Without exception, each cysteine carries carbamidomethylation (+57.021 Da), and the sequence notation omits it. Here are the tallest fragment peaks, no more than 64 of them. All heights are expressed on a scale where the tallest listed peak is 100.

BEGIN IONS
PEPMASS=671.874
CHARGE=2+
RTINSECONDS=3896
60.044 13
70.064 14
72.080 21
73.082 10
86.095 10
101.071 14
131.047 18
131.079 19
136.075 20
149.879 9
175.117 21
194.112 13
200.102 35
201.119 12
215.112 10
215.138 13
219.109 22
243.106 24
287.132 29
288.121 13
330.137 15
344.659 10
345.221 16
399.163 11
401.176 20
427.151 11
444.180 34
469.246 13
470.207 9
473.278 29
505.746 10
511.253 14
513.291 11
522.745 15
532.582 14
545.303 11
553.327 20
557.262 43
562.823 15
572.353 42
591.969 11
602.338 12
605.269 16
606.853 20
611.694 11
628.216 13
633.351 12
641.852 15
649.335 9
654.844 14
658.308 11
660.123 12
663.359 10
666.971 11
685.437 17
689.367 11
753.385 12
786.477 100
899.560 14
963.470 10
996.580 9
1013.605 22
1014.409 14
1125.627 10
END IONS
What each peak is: 175.117 is y1+, 345.221 is y3+, 473.278 is y4+, 572.353 is y5+, 685.437 is y6+, 786.477 is y7+, 899.560 is y8+, 1013.605 is y9+, 606.853 is y11++, 131.047 is b1+, 330.137 is b3+, 444.180 is b4+, 557.262 is b5+, 658.308 is b6+, 996.580 is y9-NH3+, 562.823 is y10-NH3++, 427.151 is b4-NH3+, 753.385 is b7-H2O+, 663.359 is p-NH3++, 200.102 is internal AQ, 215.112 is internal QN-CO, 215.138 is internal LT, 243.106 is internal QN, 60.044 is immonium S, 72.080 is immonium V, 86.095 is immonium L/I, 101.071 is immonium Q
Candidates: {"[Carbamyl]-SAQNLTIVQAVR": 0.90}
Modified residues: carbamylation on the N-terminus; Theoretical neutral mass: 1341.7365 Da; Share of listed intensity explained: 55%; Cleavages seen: 9 of 11; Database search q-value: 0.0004; From protein: 2-oxoisovalerate dehydrogenase (pdhB1, I3R8Q7); Protein positions: 2-13

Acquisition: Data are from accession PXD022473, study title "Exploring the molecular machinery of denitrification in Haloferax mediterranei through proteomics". The sample was sourced from Haloferax mediterranei ATCC 33500. Sample conditions: strain: R-4 (ATCC 33500); material: membrane fraction (detergent micelles); genotype: wild type; treatment: anaerobic with 50 mM nitrate (denitrifying); time: 6 days anaerobic incubation; medium: 20% salt water with 0.5% yeast extract; extract: Triton X-100 solubilised membrane proteins; method: reversed-phase peptide LC, positive ESI QTOF, Auto MS/MS. Enzyme used for proteolysis: trypsin. Dissociation method: CID.